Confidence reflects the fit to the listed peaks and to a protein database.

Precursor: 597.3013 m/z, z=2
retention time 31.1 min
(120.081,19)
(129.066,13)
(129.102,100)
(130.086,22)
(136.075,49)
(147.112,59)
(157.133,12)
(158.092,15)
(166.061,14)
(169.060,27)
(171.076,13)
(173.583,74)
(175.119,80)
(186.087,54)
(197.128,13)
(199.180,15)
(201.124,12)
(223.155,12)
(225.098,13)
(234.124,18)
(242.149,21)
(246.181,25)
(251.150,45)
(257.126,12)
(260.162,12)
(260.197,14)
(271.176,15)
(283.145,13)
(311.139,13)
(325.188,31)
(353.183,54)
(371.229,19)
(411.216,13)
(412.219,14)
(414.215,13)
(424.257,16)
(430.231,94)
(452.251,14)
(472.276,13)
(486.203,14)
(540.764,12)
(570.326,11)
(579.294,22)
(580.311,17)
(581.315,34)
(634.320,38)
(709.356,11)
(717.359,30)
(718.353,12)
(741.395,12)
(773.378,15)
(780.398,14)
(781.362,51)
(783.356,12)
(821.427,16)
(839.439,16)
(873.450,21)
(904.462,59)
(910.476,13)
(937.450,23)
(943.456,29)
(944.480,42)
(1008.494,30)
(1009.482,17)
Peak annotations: 147.112 [y1], 709.356 [y6], 780.398 [y7], 943.456 [y8], 540.764 [y9 2+], 251.150 [b2], 414.215 [b3], 129.102 [y1-H2O], 130.086 [y1-NH3], 223.155 [a2], 120.081 [Imm-F], 136.075 [Imm-Y]
Rank 1: LHYAFQTEGK
Estimated confidence: very strong
Chemical formula: C55H80N14O16; Mass error: +0.3 ppm; Explained intensity: 23%; Backbone bonds with an ion: 5 of 9; Measured neutral mass: 1192.588 Da; Order not fixed by the main ion series: F5-G9

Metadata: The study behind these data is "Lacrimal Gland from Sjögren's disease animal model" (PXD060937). The specimen is from Mus musculus. Sample conditions: material: lacrimal gland; strain: NOR/LtJ (NOD-derived); health: Sjögren's disease model (dry eye); time: 38 weeks of age; extract: urea lysate, S-Trap tryptic digest. Proteolytic enzyme: trypsin. Acquisition details: instrument Orbitrap Fusion ETD, fragmentation HCD.